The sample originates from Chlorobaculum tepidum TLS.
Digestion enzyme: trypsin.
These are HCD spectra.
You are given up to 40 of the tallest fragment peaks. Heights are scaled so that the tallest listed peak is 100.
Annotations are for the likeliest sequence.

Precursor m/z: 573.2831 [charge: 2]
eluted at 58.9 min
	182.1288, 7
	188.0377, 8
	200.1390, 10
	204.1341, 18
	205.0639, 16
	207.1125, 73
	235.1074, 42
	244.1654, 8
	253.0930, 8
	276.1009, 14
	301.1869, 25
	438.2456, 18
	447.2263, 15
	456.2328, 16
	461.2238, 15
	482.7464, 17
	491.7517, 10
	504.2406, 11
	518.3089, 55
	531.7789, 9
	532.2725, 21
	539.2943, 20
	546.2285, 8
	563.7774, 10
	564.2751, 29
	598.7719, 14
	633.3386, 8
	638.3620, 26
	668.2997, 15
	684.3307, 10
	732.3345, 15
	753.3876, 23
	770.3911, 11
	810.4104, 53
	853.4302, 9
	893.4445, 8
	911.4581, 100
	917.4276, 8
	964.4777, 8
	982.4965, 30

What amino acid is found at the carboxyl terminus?
Lysine, symbol K.

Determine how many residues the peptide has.
11 residues long.

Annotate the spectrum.
207.1125 a2, 235.1074 b2, 244.1654 y2, 301.1869 y3, 438.2456 y4, 447.2263 y9-H2O²⁺, 456.2328 y9²⁺, 482.7464 y10-H2O²⁺, 491.7517 y10²⁺, 539.2943 y5, 564.2751 precursor-H2O²⁺, 638.3620 y6, 753.3876 y7, 810.4104 y8, 893.4445 y9-H2O, 911.4581 y9, 964.4777 y10-H2O, 982.4965 y10

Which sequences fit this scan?
#1 YATGDVTHGPK (99%)

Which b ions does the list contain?
b2.

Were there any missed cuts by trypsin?
Zero missed sites.

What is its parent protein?
Dihydrolipoamide dehydrogenase (lpd-2, Q8KB36), residues 312 to 322.

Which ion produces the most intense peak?
It is y9 at m/z 911.4581: the last 9 residues (TGDVTHGPK), charge 1+.